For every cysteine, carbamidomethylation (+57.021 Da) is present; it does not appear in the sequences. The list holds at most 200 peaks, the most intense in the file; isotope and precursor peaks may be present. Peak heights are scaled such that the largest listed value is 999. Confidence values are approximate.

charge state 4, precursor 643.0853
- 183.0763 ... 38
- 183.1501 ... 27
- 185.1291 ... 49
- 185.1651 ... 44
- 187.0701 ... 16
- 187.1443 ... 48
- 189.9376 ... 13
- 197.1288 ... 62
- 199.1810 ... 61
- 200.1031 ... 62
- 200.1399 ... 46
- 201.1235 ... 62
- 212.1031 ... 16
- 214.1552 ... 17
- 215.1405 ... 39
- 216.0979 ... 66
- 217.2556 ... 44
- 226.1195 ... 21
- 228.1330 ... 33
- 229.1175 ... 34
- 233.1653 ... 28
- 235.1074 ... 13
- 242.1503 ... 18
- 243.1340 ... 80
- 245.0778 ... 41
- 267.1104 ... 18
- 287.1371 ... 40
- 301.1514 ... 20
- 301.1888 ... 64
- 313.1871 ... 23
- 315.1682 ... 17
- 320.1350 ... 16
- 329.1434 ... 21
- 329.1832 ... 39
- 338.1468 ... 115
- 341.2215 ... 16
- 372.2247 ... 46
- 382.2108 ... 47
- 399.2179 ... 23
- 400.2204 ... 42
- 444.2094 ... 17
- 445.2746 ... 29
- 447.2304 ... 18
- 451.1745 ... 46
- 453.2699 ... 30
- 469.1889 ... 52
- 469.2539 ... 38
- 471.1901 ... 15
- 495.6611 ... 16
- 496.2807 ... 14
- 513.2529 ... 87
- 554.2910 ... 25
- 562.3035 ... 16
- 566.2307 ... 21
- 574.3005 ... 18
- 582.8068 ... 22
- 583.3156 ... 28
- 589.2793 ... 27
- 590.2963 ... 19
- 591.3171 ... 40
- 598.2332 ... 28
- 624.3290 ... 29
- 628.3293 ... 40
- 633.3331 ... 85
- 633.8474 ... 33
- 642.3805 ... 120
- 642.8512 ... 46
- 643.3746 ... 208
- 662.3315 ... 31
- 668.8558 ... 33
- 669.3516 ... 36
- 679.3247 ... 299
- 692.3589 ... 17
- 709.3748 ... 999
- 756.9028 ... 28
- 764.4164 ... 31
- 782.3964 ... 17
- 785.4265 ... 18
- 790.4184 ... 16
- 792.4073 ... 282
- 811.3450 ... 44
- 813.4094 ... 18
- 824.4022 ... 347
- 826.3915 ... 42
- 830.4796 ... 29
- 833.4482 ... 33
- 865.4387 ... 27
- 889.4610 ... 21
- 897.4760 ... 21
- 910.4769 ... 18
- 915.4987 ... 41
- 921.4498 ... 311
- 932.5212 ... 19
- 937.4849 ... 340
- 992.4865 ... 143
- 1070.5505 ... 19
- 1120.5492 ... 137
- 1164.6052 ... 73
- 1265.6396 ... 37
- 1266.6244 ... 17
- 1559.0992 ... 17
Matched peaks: 185.1291 [int. LA] | 197.1288 [int. PV] | 200.1031 [int. AQ] | 201.1235 [int. ID-CO] | 214.1552 [int. QL-CO] | 215.1405 [int. LE-CO] | 216.0979 [int. TGG] | 228.1330 [int. GGI] | 229.1175 [int. ID] | 242.1503 [int. QL] | 243.1340 [int. LE] | 267.1104 [b2] | 287.1371 [int. ATGG] | 301.1514 [int. VNS] | 313.1871 [int. AQL] | 320.1350 [b3-H2O] | 329.1434 [int. EAQ] | 329.1832 [int. TGGI] | 338.1468 [b3] | 451.1745 [b4-H2O] | 453.2699 [int. PLLE] | 469.1889 [b4] | 469.2539 [y8++] | 513.2529 [y4] | 554.2910 [y10++] | 566.2307 [b5] | 574.3005 [y11-NH3++] | 582.8068 [y11++] | 624.3290 [y12-H2O++] | 633.3331 [y12++] | 668.8558 [y13++] | 669.3516 [y13++ M+1] | 679.3247 [b6] | 692.3589 [y6-NH3] | 709.3748 [y6] | 764.4164 [a7] | 792.4073 [b7] | 824.4022 [y7] | 889.4610 [y17++] | 921.4498 [b8] | 937.4849 [y8] | 992.4865 [b9] | 1120.5492 [b10] | 1164.6052 [y11] | 1265.6396 [y12]
Candidate sequences:
1) EHAMPLLEAQLATGGIIDPVNSHR (confident)
PTMs: none
Chemical formula: C111H181N33O35S
Theoretical neutral mass: 2568.3119 Da
Precursor mass error: +0.1 ppm
Share of listed intensity explained: 70%
Bonds covered: 17 of 23
Neutral mass: 2568.312 Da

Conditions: This sample is of Danio rerio origin. Proteolysis was carried out with trypsin. These spectra were measured on Q Exactive HF. Note that fragments of known charge are reported as if singly charged.